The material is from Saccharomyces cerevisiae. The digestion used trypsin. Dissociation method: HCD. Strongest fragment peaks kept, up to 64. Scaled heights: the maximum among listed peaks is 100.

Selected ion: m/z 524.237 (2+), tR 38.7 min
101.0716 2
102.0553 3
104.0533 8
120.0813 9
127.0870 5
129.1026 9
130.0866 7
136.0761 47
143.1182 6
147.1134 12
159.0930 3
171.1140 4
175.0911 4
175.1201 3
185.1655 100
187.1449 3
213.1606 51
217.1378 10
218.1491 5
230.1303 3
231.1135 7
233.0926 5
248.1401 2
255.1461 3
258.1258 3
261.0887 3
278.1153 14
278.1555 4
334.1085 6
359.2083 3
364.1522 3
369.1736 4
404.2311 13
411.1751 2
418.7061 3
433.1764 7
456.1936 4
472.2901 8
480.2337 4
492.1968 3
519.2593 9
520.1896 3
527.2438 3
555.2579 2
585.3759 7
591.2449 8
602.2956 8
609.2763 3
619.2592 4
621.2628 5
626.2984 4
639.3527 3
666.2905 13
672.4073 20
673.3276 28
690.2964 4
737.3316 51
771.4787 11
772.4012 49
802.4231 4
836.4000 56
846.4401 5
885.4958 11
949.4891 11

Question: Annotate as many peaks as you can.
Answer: 136.0761 (Y immonium), 147.1134 (y(1)), 120.0813 (F immonium), 129.1026 (y(1)-H2O), 104.0533 (M immonium), 130.0866 (y(1)-NH3), 621.2628 (b(5)-H2O), 480.2337 (y(4)), 278.1555 (y(2)), 609.2763 (y(5)), 258.1258 (b(2)-H2O), 102.0553 (E immonium), 248.1401 (a(2)), 101.0716 (a(1))

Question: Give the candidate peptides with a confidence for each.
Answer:
1. QFYEAMMK (prob. 0.95)
Apparently also in the isolation window: VLVAM[Oxidation]DWAK, 2+, precursor 524.78. Ions: 213.1606 (b(2)), 218.1491 (y(2)), 404.2311 (y(3)), 519.2593 (y(4)), 666.2905 (y(5)), 737.3316 (y(6)), 836.4000 (y(7))